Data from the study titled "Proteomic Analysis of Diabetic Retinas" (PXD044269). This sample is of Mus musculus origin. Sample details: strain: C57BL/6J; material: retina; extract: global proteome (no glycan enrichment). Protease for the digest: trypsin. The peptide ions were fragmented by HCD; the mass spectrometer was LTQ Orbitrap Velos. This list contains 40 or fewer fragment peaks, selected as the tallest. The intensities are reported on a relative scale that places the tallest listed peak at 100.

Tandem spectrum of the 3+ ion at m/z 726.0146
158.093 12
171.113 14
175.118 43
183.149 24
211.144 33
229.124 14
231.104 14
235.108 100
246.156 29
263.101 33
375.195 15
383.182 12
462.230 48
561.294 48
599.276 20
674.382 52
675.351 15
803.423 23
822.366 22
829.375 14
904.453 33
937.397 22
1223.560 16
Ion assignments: y1 175.118; y2 246.156; y3 375.195; y4 462.230; y5 561.294; y6 674.382; y7 803.423; b2 263.101; y1-NH3 158.093; a2 235.108; PL-CO internal 183.149; PL internal 211.144
Match: DFTPLLC[Carbamidomethyl]DFYTELVSEAR 90%
Formula: C98H146N22O32S | Calculated monoisotopic mass: 2175.0194 Da | Precursor mass error: +1.2 ppm | Intensity explained: 70% | Bond coverage: 8 of 17 | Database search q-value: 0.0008 | Observed mass: 2175.022 Da